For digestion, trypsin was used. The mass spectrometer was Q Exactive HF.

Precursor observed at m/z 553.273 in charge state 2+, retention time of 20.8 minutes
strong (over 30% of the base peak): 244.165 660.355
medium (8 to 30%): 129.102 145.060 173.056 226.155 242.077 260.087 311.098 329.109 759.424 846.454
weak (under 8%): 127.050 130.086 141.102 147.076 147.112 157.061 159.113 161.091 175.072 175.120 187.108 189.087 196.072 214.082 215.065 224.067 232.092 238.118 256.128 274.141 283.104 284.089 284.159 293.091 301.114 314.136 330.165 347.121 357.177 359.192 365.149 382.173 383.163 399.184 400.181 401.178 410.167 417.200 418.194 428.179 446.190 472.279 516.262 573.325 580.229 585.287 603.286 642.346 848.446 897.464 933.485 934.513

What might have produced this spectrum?
  DGSSVSTIDPK | very strong

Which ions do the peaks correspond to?
  129.102 y1-H2O
  130.086 y1-NH3
  145.060 a2
  147.076 SS-CO internal
  147.112 y1
  157.061 SS-H2O internal
  159.113 SV-CO internal
  161.091 ST-CO internal
  173.056 b2
  175.072 SS internal
  187.108 SV internal
  189.087 ST internal
  226.155 y2-H2O
  232.092 a3
  242.077 b3-H2O
  244.165 y2
  256.128 SSV-H2O internal
  260.087 b3
  274.141 SSV internal
  329.109 b4-H2O
  330.165 TID internal
  347.121 b4
  359.192 y3
  417.200 STID internal
  418.194 a5
  428.179 b5-H2O
  446.190 b5
  472.279 y4
  573.325 y5
  642.346 y6-H2O
  660.355 y6
  759.424 y7
  846.454 y8
  933.485 y9

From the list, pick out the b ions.
b2, b3, b4 and b5.